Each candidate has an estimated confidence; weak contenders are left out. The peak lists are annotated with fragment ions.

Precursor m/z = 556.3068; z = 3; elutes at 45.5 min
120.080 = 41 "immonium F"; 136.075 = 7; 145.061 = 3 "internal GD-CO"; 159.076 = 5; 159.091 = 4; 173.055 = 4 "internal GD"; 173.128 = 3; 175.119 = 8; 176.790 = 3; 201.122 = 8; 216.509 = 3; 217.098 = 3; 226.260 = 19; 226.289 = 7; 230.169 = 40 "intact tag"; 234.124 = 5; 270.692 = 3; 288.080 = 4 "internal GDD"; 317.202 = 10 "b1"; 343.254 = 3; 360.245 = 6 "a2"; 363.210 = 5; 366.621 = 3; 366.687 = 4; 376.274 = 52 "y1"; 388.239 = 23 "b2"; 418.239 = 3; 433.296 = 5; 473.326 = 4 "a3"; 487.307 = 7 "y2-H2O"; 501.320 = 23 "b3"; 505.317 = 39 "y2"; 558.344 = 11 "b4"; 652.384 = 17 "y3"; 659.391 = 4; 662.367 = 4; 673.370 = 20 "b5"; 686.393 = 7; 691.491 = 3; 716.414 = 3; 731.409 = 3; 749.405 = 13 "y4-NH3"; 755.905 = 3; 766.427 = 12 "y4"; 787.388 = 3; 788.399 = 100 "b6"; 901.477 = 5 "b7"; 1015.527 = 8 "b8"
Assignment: [+229.1629]-SALGDDINFEK[+229.1629]
How sure: 0.99
Alternatives: -
Modifications: a TMT 6/10/11-plex tag on the N-terminus and a TMT 6/10/11-plex tag on K11 | Formula: C68[13C]8H121N15[15N]2O24 | Calculated mass: 1665.8979 Da | Mass error: +0.4 ppm | Matched intensity: 77% | Source protein: Serum response factor-binding protein 1 (SRFBP1, Q8NEF9) | Protein positions: 76-86 | Neutral mass: 1665.899 Da | Order not fixed by the main ion series: none

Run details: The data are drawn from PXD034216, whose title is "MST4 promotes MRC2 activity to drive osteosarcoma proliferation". The biological material was derived from Homo sapiens. Recorded for this sample: strain: SaOS-2; material: osteosarcoma cells; tmt mix: MST4 overexpression and empty vector control, three replicates each. The proteins underwent trypsin digestion. How were the spectra acquired? On Orbitrap Fusion, using HCD.